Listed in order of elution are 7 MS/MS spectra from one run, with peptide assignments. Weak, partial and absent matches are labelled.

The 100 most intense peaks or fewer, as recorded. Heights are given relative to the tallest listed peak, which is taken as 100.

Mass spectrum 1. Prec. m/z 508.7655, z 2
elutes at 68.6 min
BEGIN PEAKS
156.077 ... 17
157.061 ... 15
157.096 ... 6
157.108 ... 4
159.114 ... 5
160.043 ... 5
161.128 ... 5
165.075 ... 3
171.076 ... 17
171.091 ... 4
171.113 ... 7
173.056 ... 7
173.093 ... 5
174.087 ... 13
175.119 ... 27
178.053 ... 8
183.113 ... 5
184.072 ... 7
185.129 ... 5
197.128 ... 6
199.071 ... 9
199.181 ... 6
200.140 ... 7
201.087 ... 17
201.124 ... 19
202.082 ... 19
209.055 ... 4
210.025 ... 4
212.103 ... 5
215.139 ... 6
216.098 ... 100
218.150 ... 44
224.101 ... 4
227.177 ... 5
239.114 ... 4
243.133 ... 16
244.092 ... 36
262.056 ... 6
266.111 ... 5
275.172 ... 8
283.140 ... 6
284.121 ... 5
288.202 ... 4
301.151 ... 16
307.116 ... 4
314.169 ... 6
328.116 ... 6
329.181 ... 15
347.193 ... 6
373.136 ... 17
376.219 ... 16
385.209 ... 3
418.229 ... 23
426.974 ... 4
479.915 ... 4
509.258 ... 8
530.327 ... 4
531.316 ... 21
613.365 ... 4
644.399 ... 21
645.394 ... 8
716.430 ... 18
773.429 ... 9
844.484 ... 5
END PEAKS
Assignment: [+57.0215]-DAELIAEAK (confidence 80%); else D[+57.0215]AELIAEAK (confidence 5%)
Same sequence; the site is what is uncertain.
Fragment assignments, taking the likeliest candidate: 173.056 (b(1)), 173.093 (AE-CO internal), 185.129 (IA internal), 199.181 (LI-CO internal), 200.140 (y(2)-H2O), 201.087 (AE internal), 201.124 (y(2)-NH3), 215.139 (EL-CO internal), 216.098 (a(2)), 218.150 (y(2)), 227.177 (LI internal), 243.133 (EL internal), 244.092 (b(2)), 314.169 (AEL internal), 329.181 (y(3)-H2O), 347.193 (y(3)), 373.136 (b(3)), 385.209 (IAEA internal), 418.229 (y(4)), 531.316 (y(5)), 644.399 (y(6)), 844.484 (y(8))

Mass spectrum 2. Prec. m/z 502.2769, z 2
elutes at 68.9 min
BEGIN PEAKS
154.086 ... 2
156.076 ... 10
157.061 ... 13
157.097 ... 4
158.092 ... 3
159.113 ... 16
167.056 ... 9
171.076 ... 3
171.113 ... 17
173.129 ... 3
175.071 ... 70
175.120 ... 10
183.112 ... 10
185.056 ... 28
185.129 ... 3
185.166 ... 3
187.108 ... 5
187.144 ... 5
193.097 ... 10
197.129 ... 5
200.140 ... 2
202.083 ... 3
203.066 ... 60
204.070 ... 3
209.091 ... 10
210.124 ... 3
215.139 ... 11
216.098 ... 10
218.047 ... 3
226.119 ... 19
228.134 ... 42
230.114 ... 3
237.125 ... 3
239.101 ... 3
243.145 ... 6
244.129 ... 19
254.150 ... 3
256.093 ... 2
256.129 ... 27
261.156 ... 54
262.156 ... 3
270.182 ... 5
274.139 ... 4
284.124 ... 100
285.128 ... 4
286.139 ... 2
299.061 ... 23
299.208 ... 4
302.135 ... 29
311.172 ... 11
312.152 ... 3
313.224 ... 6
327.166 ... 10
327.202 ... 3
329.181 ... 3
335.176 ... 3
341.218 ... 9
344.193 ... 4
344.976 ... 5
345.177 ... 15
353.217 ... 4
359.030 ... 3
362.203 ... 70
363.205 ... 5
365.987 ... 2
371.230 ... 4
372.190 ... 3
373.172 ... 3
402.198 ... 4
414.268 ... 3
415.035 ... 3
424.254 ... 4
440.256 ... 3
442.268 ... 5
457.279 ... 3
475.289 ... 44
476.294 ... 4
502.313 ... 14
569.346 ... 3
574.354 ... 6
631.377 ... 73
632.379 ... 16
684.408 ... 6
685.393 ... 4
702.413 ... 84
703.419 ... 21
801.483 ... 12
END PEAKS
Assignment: N[+0.9840]SVAGVLTNK (confidence 99%)
Fragment assignments: 157.097 (GV internal), 159.113 (SV-CO internal), 171.113 (VA internal), 175.071 (a(2)), 185.056 (b(2)-H2O), 187.108 (SV internal), 187.144 (LT-CO internal), 197.129 (LT-H2O internal), 203.066 (b(2)), 204.070 (b(2) 13C), 215.139 (LT internal), 216.098 (TN internal), 228.134 (VAG internal), 243.145 (y(2)-H2O), 244.129 (y(2)-NH3), 261.156 (y(2)), 262.156 (y(2) 13C), 270.182 (GVL internal), 274.139 (a(3)), 284.124 (b(3)-H2O), 285.128 (b(3)-H2O 13C), 302.135 (b(3)), 311.172 (LTN-H2O internal), 327.202 (VAGV internal), 329.181 (LTN internal), 341.218 (AGVL internal), 344.193 (y(3)-H2O), 345.177 (y(3)-NH3), 362.203 (y(3)), 363.205 (y(3) 13C), 371.230 (GVLT internal), 373.172 (b(4)), 457.279 (y(4)-H2O), 475.289 (y(4)), 476.294 (y(4) 13C), 574.354 (y(5)), 631.377 (y(6)), 632.379 (y(6) 13C), 684.408 (y(7)-H2O), 685.393 (y(7)-NH3), 702.413 (y(7)), 703.419 (y(7) 13C), 801.483 (y(8))

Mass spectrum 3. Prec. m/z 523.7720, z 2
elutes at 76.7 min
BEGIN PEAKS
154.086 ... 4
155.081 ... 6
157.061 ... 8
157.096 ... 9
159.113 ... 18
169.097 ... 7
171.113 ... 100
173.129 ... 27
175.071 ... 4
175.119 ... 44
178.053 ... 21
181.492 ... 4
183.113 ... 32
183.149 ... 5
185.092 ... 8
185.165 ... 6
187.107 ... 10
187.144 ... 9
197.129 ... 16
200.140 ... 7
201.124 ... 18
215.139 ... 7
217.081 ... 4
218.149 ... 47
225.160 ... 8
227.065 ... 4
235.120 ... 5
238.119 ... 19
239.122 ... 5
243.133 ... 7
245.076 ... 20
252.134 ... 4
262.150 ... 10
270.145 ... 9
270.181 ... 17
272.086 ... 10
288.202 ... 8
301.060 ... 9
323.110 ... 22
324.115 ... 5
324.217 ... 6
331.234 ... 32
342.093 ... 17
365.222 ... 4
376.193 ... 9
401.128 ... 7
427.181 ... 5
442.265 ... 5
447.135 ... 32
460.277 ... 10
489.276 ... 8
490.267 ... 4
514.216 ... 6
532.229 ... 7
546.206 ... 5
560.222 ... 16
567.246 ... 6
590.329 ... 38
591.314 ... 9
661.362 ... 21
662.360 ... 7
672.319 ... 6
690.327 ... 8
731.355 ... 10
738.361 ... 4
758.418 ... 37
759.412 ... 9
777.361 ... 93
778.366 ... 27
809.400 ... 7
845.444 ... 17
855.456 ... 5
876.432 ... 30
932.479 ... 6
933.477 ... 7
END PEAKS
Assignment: GLVSS[+27.9949]DELAK (confidence 85%)
Fragment assignments: 171.113 (b(2)), 200.140 (y(2)-H2O), 201.124 (y(2)-NH3), 218.149 (y(2)), 270.181 (b(3)), 331.234 (y(3)), 442.265 (y(4)-H2O), 447.135 (SS[+27.9949]DE internal), 460.277 (y(4)), 672.319 (y(6)-H2O), 690.327 (y(6)), 777.361 (y(7)), 778.366 (y(7) 13C), 876.432 (y(8))

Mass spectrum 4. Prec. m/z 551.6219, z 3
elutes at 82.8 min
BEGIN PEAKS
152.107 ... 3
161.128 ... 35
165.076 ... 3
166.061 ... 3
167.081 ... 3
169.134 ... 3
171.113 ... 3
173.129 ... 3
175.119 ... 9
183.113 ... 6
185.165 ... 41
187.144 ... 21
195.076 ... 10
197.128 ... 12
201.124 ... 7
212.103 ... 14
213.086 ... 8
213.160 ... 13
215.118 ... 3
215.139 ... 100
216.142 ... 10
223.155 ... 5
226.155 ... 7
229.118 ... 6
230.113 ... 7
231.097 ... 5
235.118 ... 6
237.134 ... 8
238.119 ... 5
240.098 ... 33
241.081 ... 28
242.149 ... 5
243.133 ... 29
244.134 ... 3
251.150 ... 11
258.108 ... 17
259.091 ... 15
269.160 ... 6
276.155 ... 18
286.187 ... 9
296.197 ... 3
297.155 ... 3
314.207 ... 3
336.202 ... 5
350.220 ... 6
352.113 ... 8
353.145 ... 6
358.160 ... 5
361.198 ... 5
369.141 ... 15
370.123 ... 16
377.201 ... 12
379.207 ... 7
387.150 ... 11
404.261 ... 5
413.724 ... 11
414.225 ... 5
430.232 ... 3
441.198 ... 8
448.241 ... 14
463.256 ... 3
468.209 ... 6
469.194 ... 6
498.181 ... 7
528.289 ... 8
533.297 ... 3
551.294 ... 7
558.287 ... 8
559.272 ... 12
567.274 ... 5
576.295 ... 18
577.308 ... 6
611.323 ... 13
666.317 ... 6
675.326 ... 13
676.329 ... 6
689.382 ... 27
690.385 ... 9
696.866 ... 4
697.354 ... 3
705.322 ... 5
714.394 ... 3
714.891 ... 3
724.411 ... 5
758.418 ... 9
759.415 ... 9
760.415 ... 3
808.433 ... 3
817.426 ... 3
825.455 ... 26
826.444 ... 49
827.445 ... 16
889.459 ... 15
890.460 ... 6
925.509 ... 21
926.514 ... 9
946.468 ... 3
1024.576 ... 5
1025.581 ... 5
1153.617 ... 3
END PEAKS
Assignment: no reliable match

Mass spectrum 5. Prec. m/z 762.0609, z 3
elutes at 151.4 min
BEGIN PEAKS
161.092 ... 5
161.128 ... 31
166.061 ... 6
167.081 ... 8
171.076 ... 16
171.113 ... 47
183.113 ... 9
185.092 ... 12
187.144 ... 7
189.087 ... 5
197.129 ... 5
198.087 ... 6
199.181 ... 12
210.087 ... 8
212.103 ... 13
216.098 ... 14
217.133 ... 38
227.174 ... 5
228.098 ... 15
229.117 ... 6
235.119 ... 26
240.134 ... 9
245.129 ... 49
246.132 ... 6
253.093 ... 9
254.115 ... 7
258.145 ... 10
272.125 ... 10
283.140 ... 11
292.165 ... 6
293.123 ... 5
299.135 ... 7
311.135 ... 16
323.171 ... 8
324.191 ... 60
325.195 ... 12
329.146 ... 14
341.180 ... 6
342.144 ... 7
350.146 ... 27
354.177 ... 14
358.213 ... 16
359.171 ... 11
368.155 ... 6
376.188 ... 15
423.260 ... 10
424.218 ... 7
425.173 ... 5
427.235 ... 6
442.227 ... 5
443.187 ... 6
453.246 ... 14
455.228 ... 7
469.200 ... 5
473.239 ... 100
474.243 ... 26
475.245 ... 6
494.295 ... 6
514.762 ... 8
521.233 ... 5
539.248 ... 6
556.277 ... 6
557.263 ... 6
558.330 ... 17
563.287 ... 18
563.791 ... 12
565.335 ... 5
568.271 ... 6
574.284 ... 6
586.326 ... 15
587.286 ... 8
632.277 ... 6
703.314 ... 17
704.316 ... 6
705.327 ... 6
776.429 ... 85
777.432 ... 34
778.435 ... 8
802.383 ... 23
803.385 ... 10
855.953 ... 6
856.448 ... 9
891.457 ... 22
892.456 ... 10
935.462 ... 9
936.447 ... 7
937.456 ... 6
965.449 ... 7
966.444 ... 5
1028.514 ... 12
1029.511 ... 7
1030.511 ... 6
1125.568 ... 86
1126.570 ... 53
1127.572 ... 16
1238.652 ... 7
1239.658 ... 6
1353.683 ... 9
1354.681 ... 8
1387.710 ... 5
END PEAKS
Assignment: no reliable match

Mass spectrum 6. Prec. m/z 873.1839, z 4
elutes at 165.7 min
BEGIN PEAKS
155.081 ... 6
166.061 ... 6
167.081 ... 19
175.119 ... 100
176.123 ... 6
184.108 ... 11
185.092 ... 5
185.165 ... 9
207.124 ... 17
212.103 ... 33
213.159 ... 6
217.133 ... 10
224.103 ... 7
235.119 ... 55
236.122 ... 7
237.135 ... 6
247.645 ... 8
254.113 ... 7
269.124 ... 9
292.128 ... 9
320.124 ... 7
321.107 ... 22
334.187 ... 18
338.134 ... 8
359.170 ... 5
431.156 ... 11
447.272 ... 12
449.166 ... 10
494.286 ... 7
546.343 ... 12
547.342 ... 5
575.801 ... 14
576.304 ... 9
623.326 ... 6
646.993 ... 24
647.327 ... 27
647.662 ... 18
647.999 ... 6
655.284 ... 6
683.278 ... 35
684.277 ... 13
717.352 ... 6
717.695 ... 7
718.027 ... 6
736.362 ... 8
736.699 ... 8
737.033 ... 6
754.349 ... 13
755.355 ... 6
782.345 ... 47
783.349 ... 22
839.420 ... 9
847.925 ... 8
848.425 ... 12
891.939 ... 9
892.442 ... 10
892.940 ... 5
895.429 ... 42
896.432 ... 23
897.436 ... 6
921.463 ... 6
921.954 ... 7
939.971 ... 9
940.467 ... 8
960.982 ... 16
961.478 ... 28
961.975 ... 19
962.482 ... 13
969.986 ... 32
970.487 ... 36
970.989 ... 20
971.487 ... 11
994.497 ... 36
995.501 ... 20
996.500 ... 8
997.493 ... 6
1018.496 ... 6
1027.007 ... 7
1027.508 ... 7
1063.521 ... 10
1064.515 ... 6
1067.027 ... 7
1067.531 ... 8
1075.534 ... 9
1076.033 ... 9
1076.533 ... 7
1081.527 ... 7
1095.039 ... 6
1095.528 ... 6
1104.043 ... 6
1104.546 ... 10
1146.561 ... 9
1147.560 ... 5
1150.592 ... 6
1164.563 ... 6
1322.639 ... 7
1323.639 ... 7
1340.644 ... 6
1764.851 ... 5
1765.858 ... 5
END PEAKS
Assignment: [+27.9949]-EYQPHVIVSTTGPNPFNTLTDRELEEYRR (confidence 90%)
Fragment assignments: 155.081 (GP internal), 175.119 (y(1)), 176.123 (y(1) 13C), 184.108 (PN-CO internal), 185.165 (VI-CO internal), 207.124 (PH-CO internal), 212.103 (PN internal), 213.159 (VI internal), 235.119 (PH internal), 236.122 (PH internal 13C), 237.135 (HV internal), 247.645 (y(3)++), 269.124 (GPN internal), 292.128 (YQ internal), 321.107 (b(2)), 334.187 (PHV internal), 359.170 (NPF internal), 431.156 (b(3)-H2O), 447.272 (PHVI internal), 449.166 (b(3)), 494.286 (y(3)), 546.343 (PHVIV internal), 547.342 (PHVIV internal 13C), 575.801 (y(8)++), 576.304 (y(8)++ 13C), 623.326 (y(4)), 646.993 (y(15)+++), 647.327 (y(15)+++ 13C), 647.662 (y(15)+++ 13C2), 647.999 (y(15)+++ 13C3), 655.284 (a(5)), 683.278 (b(5)), 684.277 (b(5) 13C), 717.352 (y(17)+++), 736.362 (y(18)+++), 736.699 (y(18)+++ 13C), 737.033 (y(18)+++ 13C2), 754.349 (a(6)), 755.355 (a(6) 13C), 782.345 (b(6)), 783.349 (b(6) 13C), 839.420 (y(13)-NH3++), 847.925 (y(13)++), 848.425 (y(6)-NH3), 895.429 (b(7)), 896.432 (b(7) 13C), 897.436 (b(7) 13C2), 921.463 (y(14)++), 960.982 (y(15)-H2O++), 961.478 (y(15)-NH3++), 961.975 (y(15)-NH3++ 13C), 962.482 (y(15)-NH3++ 13C2), 969.986 (y(15)++), 970.487 (y(15)++ 13C), 970.989 (y(15)++ 13C2), 971.487 (y(15)++ 13C3), 994.497 (b(8)), 995.501 (b(8) 13C), 996.500 (b(8) 13C2), 1018.496 (y(16)-NH3++), 1027.007 (y(16)++), 1027.508 (y(16)++ 13C), 1063.521 (b(9)-H2O), 1067.027 (y(17)-NH3++), 1067.531 (y(17)-NH3++ 13C), 1075.534 (y(17)++), 1076.033 (y(17)++ 13C), 1076.533 (y(17)++ 13C2), 1081.527 (b(9)), 1095.039 (y(18)-H2O++), 1104.043 (y(18)++), 1104.546 (y(18)++ 13C), 1150.592 (y(8)), 1164.563 (b(10)-H2O), 1322.639 (b(12)-H2O), 1323.639 (b(12)-H2O 13C), 1340.644 (b(12))

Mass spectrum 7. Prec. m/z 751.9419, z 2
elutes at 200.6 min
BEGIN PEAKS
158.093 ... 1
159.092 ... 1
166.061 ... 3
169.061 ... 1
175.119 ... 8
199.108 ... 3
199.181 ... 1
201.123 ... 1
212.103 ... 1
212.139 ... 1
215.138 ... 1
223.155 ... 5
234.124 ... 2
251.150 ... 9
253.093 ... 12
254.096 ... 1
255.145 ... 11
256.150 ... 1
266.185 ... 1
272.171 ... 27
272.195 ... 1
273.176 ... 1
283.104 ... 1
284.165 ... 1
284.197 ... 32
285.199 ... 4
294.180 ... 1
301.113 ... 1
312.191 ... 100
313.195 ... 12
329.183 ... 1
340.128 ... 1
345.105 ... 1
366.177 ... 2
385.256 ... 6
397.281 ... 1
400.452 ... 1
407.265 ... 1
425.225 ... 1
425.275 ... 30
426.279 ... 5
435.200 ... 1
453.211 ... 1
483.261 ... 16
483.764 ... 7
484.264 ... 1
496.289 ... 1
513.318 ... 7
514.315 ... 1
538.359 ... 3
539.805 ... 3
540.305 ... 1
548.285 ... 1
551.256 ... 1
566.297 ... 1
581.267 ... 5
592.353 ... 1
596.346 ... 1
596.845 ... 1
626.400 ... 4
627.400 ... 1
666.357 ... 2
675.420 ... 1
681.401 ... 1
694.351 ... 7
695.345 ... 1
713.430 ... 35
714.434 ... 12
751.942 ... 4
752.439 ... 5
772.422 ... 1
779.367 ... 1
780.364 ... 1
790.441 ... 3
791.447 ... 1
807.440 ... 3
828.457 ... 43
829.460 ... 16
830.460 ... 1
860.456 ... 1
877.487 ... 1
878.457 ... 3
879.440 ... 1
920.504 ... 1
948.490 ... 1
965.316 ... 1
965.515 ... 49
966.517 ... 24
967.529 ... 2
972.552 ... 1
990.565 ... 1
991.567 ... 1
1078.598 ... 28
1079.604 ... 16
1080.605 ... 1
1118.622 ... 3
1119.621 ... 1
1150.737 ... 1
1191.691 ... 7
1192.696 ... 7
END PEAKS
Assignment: [+27.9949]-LGLLLHDSIQIPR (confidence 90%)
Fragment assignments: 158.093 (y(1)-NH3), 175.119 (y(1)), 199.108 (b(2)), 201.123 (SI internal), 223.155 (LH-CO internal), 251.150 (LH internal), 253.093 (HD internal), 254.096 (HD internal 13C), 255.145 (y(2)-NH3), 256.150 (y(2)-NH3 13C), 272.171 (y(2)), 273.176 (y(2) 13C), 284.197 (a(3)), 285.199 (a(3) 13C), 294.180 (b(3)-H2O), 312.191 (b(3)), 313.195 (b(3) 13C), 329.183 (SIQ internal), 340.128 (HDS internal), 366.177 (LHD internal), 385.256 (y(3)), 397.281 (a(4)), 407.265 (b(4)-H2O), 425.275 (b(4)), 426.279 (b(4) 13C), 453.211 (LHDS internal), 483.261 (y(8)++), 483.764 (y(8)++ 13C), 484.264 (y(8)++ 13C2), 496.289 (y(4)-NH3), 513.318 (y(4)), 538.359 (b(5)), 539.805 (y(9)++), 540.305 (y(9)++ 13C), 596.346 (y(10)++), 596.845 (y(10)++ 13C), 626.400 (y(5)), 627.400 (y(5) 13C), 675.420 (b(6)), 681.401 (y(12)++), 713.430 (y(6)), 714.434 (y(6) 13C), 751.942 (p++), 752.439 (p++ 13C), 790.441 (b(7)), 791.447 (b(7) 13C), 828.457 (y(7)), 829.460 (y(7) 13C), 830.460 (y(7) 13C2), 877.487 (b(8)), 948.490 (y(8)-NH3), 965.515 (y(8)), 966.517 (y(8) 13C), 967.529 (y(8) 13C2), 972.552 (b(9)-H2O), 990.565 (b(9)), 991.567 (b(9) 13C), 1078.598 (y(9)), 1079.604 (y(9) 13C), 1080.605 (y(9) 13C2), 1118.622 (b(10)), 1119.621 (b(10) 13C), 1191.691 (y(10)), 1192.696 (y(10) 13C)

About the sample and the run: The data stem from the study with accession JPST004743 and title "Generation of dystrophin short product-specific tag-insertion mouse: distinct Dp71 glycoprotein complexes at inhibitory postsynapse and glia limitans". Biological source: Mus musculus. Proteins were cut into peptides with trypsin. Recorded with HCD fragmentation (instrument: Q Exactive).